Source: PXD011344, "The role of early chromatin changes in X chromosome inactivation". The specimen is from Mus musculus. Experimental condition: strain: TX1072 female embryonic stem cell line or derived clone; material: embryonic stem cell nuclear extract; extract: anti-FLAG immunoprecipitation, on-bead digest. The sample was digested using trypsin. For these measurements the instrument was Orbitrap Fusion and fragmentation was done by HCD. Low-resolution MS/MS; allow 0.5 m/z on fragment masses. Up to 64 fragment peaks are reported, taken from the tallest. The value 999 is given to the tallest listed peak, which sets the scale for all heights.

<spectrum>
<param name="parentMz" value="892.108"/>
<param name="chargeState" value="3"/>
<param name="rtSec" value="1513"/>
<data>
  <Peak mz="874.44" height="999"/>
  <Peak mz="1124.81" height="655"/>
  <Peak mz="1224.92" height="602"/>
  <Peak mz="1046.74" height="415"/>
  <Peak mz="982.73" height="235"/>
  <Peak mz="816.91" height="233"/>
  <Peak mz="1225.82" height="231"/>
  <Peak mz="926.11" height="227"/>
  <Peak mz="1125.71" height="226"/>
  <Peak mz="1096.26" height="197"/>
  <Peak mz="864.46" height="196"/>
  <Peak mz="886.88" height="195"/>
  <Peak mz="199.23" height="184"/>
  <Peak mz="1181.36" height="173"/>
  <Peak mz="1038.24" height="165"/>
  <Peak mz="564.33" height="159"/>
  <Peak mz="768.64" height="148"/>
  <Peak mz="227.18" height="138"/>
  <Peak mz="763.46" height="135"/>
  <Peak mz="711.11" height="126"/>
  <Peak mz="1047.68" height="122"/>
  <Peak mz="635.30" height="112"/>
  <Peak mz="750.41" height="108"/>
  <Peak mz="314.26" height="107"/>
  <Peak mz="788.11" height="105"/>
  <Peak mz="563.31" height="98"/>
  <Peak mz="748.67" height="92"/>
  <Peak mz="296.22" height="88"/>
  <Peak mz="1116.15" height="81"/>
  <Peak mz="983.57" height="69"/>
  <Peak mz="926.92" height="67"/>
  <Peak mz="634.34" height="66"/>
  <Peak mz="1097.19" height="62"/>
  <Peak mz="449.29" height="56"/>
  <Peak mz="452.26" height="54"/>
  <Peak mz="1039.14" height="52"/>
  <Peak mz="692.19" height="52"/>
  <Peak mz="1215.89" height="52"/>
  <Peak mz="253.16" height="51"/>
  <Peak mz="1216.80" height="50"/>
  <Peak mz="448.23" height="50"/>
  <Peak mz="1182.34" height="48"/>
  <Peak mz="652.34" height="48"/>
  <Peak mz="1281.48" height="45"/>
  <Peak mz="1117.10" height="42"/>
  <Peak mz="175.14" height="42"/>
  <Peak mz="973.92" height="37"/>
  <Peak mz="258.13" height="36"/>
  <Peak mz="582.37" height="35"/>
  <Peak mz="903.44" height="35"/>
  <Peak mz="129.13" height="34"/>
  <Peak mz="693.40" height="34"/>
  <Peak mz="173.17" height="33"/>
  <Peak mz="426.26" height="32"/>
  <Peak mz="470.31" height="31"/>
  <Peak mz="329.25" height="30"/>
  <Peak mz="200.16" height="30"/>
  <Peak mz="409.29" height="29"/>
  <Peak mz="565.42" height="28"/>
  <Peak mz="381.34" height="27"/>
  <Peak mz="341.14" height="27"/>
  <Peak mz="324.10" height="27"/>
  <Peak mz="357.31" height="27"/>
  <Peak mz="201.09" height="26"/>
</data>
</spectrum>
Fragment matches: y1 (175.14), a2 (199.23), b2 (227.18), b3-H2O (296.22), b3 (314.26), b4-H2O (409.29), y8 2+ (452.26), y10 2+ (564.33), b17 3+ (635.30), y12 2+ (711.11), y20 3+ (750.41), y13 2+ (768.64), y21 3+ (788.11), y22 3+ or y14-H2O 2+ (816.91), b16 2+ (886.88), y8 (903.44), y16 2+ (926.11), y17 2+ (982.73), y18 2+ (1046.74), y19 2+ (1096.26), y20 2+ (1124.81), y21 2+ (1181.36), y22 2+ (1224.92)
Candidates, best first: {"LLSLGVQLAEDDRHSHMTQGHSSR": "near certain"}
Formula: C110H180N38O38S; Monoisotopic mass: 2673.3041 Da; Share of listed intensity explained: 54%; Source protein: Paternally-expressed gene 3 protein (Peg3, Q3URU2); Order taken from the database: A9-D11, R13-H14, S15-H16, T18-S23